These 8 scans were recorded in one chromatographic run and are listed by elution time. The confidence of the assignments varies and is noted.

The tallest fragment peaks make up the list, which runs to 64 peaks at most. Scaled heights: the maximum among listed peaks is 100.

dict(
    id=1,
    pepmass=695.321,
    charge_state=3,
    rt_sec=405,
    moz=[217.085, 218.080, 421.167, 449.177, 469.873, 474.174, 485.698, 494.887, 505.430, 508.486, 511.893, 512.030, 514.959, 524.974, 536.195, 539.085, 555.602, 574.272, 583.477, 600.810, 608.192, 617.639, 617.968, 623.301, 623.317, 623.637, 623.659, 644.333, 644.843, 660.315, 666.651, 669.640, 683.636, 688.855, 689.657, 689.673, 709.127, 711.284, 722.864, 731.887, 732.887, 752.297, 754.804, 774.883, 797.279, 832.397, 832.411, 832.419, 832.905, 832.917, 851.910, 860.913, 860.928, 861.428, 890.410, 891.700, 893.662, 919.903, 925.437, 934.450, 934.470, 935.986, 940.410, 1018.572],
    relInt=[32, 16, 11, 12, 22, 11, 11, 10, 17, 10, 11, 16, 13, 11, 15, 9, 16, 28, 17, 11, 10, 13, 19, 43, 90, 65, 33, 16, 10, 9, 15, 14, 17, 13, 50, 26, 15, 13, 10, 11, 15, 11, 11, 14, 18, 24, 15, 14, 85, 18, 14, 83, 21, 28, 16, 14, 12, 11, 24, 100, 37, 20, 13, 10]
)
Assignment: SEFGDSSSPATRKEYHTGK (0.90)
Fragment assignments: b2 217.085, b4 421.167, b5 536.195, y16³⁺ 574.272, y17³⁺ 623.301, y17³⁺ isotope 623.637, y11²⁺ 644.333, prec-NH3³⁺ 689.657, y13-NH3²⁺ 722.864, y14²⁺ 774.883, b8 797.279, y15²⁺ 832.411, y15²⁺ isotope 832.917, y16-H2O²⁺ 851.910, y16²⁺ 860.913, b16²⁺ 890.410, y17-H2O²⁺ 925.437, y17²⁺ 934.450

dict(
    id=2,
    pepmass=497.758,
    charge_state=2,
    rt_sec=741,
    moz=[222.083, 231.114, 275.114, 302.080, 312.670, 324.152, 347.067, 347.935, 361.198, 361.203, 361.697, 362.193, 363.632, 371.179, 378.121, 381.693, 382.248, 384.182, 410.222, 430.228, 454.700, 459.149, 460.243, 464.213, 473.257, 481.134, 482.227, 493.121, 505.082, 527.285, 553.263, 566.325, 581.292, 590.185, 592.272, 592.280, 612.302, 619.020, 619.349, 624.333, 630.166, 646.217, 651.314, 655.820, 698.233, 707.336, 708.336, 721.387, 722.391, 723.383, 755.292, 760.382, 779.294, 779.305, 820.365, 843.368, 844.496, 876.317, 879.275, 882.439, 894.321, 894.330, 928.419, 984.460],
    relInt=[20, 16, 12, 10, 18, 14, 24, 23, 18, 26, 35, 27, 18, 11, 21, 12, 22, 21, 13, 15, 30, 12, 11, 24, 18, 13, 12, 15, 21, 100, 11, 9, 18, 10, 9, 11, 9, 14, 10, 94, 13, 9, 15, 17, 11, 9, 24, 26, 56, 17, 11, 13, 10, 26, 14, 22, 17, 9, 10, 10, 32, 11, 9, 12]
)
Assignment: LGCPPPPEGK (0.80)
Fragment assignments: y6²⁺ 312.670, internal PPE 324.152, y7²⁺ 361.198, b4 371.179, y4 430.228, y5 527.285, y6 624.333, y7 721.387

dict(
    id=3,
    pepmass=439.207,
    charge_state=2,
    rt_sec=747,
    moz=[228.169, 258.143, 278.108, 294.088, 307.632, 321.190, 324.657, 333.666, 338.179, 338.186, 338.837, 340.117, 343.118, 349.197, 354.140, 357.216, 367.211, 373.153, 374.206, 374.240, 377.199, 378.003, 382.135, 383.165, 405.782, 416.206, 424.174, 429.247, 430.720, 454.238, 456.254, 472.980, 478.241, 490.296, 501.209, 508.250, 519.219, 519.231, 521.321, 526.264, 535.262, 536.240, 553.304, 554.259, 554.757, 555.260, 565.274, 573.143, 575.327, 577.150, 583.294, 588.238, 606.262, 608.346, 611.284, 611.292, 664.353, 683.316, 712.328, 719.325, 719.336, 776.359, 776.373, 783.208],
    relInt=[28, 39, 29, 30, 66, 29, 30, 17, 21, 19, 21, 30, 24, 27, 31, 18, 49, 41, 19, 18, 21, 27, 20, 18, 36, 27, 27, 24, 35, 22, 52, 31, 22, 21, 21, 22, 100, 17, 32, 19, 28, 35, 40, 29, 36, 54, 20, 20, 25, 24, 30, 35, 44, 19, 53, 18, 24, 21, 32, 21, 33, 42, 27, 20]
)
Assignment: TGISHSEF (0.98)
Fragment assignments: b5-H2O 478.241, y4-H2O 501.209, y4 519.219, b6-H2O 565.274, b6 583.294, y5-H2O 588.238, y5 606.262, b7 712.328, y6 719.336, y7 776.359

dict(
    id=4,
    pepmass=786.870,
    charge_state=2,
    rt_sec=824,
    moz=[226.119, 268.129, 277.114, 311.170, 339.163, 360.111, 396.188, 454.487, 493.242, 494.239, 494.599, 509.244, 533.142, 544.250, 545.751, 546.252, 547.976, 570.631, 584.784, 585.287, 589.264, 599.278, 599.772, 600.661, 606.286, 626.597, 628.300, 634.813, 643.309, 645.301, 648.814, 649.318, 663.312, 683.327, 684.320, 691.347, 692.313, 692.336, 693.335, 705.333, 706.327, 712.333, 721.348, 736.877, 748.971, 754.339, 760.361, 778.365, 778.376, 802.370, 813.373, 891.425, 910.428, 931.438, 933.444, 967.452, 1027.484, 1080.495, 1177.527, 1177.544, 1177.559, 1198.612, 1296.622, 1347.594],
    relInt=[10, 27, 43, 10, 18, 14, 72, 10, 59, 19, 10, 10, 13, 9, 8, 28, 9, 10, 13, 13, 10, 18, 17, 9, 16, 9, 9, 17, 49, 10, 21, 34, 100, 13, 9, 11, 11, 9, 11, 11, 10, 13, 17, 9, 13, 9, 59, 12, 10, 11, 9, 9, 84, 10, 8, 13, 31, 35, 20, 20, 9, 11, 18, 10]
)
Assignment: no confident match

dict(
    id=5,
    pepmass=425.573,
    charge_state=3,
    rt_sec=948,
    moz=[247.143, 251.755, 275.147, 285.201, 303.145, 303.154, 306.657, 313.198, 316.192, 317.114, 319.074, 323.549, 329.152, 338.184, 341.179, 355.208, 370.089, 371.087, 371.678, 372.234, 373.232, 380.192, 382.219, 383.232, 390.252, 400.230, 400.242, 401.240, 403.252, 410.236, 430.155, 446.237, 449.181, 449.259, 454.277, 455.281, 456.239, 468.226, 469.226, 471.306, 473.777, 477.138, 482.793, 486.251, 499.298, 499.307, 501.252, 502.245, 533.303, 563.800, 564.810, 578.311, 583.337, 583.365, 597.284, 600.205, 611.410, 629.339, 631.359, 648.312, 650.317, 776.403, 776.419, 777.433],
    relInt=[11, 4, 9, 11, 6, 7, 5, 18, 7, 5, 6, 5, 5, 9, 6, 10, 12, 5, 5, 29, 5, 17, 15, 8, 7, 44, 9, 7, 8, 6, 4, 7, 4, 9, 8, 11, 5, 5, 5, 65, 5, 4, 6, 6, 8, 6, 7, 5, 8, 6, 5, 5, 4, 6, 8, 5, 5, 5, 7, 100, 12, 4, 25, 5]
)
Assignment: RGVSVKYRYF (0.95)
Fragment assignments: a3 285.201, b3 313.198, y2 329.152, a4 372.234, y5-NH3²⁺ 380.192, b4-H2O 382.219, b4 400.230, y3-NH3 468.226, a5 471.306, b8²⁺ 473.777, b5 499.298, y4 648.312, y5 776.403

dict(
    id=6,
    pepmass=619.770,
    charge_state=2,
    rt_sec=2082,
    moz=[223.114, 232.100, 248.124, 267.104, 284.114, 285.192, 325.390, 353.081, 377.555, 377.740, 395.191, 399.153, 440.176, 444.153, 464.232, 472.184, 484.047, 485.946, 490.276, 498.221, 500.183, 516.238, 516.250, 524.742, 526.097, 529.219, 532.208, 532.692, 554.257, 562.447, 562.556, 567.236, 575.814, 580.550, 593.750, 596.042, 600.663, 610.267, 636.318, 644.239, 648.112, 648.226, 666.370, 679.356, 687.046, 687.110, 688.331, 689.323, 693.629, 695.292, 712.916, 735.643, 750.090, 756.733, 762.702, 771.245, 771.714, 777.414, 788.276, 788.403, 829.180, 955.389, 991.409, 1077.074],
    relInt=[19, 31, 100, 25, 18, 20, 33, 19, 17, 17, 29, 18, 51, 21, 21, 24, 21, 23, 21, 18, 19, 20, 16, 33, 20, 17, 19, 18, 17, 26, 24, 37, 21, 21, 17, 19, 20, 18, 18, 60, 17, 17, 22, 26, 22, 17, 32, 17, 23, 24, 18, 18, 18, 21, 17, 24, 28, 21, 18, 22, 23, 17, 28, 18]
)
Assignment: none found

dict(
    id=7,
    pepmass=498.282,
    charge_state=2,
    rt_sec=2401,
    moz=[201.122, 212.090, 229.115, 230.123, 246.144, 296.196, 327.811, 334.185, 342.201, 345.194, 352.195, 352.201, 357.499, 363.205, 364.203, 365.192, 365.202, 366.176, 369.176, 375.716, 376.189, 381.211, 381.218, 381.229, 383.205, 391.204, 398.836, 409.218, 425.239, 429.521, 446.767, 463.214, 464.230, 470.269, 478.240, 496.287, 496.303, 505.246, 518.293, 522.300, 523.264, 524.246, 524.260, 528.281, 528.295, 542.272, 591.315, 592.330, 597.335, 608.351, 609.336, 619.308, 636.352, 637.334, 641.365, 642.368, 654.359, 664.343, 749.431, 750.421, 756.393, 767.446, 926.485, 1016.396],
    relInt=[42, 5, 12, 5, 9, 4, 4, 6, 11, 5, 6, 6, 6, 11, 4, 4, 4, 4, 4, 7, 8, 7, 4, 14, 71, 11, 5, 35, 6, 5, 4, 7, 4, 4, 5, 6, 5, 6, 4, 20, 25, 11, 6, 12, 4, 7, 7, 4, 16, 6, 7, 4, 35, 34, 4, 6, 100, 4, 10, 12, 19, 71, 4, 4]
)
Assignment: DLLGTLHNL (0.98)
Fragment assignments: a2 201.122, b2 229.115, y2 246.144, internal TLH-H2O 334.185, b3 342.201, internal TLH 352.201, y3-H2O 365.192, y3-NH3 366.176, b7²⁺ 375.716, b4-H2O 381.211, y3 383.205, internal GTLH 409.218, y4 496.287, y5 597.335, y6-H2O 636.352, y6-NH3 637.334, y6 654.359, y7-H2O 749.431, b7 750.421, y7 767.446

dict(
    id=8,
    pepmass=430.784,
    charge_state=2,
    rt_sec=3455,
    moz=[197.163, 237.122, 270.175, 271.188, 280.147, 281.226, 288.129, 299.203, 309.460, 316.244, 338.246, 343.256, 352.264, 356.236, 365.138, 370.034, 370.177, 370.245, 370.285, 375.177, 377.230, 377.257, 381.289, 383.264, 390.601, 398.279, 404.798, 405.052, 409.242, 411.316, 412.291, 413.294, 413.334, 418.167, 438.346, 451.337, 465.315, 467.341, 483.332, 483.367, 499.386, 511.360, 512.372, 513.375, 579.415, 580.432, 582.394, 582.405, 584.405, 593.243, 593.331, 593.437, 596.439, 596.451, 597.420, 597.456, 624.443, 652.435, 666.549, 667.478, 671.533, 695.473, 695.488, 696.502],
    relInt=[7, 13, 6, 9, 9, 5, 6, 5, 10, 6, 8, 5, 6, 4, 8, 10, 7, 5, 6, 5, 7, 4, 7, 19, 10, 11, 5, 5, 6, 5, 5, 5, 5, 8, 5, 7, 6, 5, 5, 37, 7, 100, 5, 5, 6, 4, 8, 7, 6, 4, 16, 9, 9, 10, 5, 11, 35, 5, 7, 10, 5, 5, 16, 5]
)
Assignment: KGLVLIAF (0.80)
Fragment assignments: y2 237.122, b3 299.203, internal GLVL 383.264, b4 398.279, a5 483.367, b5 511.360, a6 596.451, b6 624.443, b7 695.488

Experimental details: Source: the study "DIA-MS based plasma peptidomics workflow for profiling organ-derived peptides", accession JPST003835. Species: Mus musculus. Experimental condition: material: plasma; extract: endogenous peptide extract. Digestion enzyme: none used. Spectra were acquired on timsTOF HT.